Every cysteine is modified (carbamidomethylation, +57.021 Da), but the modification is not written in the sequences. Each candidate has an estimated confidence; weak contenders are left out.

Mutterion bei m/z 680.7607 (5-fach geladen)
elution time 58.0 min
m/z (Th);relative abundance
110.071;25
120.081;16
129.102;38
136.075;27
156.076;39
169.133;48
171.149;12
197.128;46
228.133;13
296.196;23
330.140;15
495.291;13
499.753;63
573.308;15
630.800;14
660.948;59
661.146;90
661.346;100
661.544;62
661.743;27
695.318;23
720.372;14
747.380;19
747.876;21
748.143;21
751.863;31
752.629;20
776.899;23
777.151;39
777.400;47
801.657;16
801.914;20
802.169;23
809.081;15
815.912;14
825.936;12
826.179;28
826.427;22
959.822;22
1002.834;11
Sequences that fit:
- VPVVQAYAFGKYLGYLKIEFDERGNVISSH - 90%
Mods: none | Molecular formula: C159H239N39O44 | Calculated mass: 3398.7663 Da | Precursor error: +0.2 ppm | Cleavages seen: 13 of 29 | Protein: 5'-nucleotidase (NT5E, P21589) | Organism: Homo sapiens | Order taken from the database: V4-Q5, A6-F9, G10-K11, Y12-L16, F20-D21, E22-I27
Matched peaks: 110.071 is Imm-H, 120.081 is Imm-F, 136.075 is Imm-Y, 156.076 is y1+, 169.133 is a2+, 197.128 is b2+, 296.196 is b3+, 330.140 is y3+, 495.291 is int. PVVQA, 499.753 is y9++, 630.800 is y11++, 660.948 is y29^5, 661.146 is y29^5 isotope, 661.346 is y29^5 2nd isotope, 661.544 is y29^5 3rd isotope, 695.318 is y12++, 747.380 is y19+++, 751.863 is y13++, 809.081 is y21+++, 815.912 is y14++, 959.822 is y25+++

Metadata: Species sampled: Homo sapiens. MS/MS fragmentation: HCD.